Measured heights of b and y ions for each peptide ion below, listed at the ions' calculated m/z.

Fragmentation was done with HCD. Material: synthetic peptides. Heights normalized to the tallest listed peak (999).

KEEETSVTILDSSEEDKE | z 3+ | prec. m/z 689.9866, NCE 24
148.060, 569 (y1)
258.145, 50 (b2)
276.155, 160 (y2)
391.182, 100 (y3)
452.717, 450 (b8 2+)
509.259, 110 (b9 2+)
520.225, 150 (y4)
526.225, 130 (y9 2+)
565.801, 120 (b10 2+)
623.314, 80 (b11 2+)
649.268, 170 (y5)
666.830, 90 (b12 2+)
704.310, 210 (b6)
736.300, 270 (y6)
803.378, 390 (b7)
823.332, 360 (y7)
896.902, 150 (b16 2+)
904.426, 649 (b8)
938.359, 999 (y8)
1017.510, 519 (b9)
1051.443, 480 (y9)

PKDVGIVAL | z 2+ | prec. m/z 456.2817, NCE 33
132.102, 719 (y1)
203.139, 869 (y2)
226.155, 160 (b2)
302.207, 40 (y3)
305.682, 40 (b6 2+)
341.182, 120 (b3)
355.216, 30 (b7 2+)
440.250, 140 (b4)
497.272, 180 (b5)
610.356, 999 (b6)
709.424, 539 (b7)
780.461, 200 (b8)
814.503, 10 (y8)

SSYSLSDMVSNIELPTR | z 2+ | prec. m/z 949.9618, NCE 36
175.071, 170 (b2)
175.119, 230 (y1)
276.167, 40 (y2)
338.135, 160 (b3)
373.219, 969 (y3)
425.167, 150 (b4)
486.303, 679 (y4)
538.251, 40 (b5)
615.346, 290 (y5)
728.430, 160 (y6)
740.310, 20 (b7)
842.473, 230 (y7)
929.505, 999 (y8)
1028.573, 539 (y9)
1159.614, 450 (y10)
1274.641, 390 (y11)
1361.673, 649 (y12)
1474.757, 100 (y13)
1561.789, 70 (y14)